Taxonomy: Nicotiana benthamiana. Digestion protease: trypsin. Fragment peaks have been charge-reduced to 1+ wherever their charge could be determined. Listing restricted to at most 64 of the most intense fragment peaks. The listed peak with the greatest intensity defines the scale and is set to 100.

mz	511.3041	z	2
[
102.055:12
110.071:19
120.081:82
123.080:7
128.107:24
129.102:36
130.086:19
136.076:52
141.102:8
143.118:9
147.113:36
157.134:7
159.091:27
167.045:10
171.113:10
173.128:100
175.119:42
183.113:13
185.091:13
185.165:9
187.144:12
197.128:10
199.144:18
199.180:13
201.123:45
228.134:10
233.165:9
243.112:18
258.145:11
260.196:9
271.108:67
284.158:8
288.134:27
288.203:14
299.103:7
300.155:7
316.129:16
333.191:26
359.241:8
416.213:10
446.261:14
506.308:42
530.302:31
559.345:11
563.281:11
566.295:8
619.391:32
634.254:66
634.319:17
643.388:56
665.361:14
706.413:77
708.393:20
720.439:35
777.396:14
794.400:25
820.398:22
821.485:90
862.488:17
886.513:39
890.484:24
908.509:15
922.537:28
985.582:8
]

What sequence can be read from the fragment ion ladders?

Precursor m/z = 511.3041, charge = 2+, neutral mass = 1020.594 Da.

The y ions, taken from the C-terminus, build up from water plus a proton (19.018):
y1 175.119: +156.101 = R
y2 288.203: +113.084 = L/I
y3 359.241: +71.038 = A
y4 506.308: +147.067 = F
y5 619.391: +113.083 = L/I
y6 720.439: +101.048 = T
y7 821.485: +101.046 = T
y8 922.537: +101.052 = T
Remainder from the last y ion to MH+: 99.06 = V

The peptide assignment is VTTTLFALR, for which the calculated mass is 1020.597 Da. Telling L from I takes more than these masses.

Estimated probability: 99%
Assigned peaks: immonium F at 120.081; a2 at 173.128; y1 at 175.119; b2-H2O at 183.113; b2 at 201.123; b3-H2O at 284.158; y2 at 288.203; y3 at 359.241; y4 at 506.308; y5 at 619.391; y6 at 720.439; y7 at 821.485; y8 at 922.537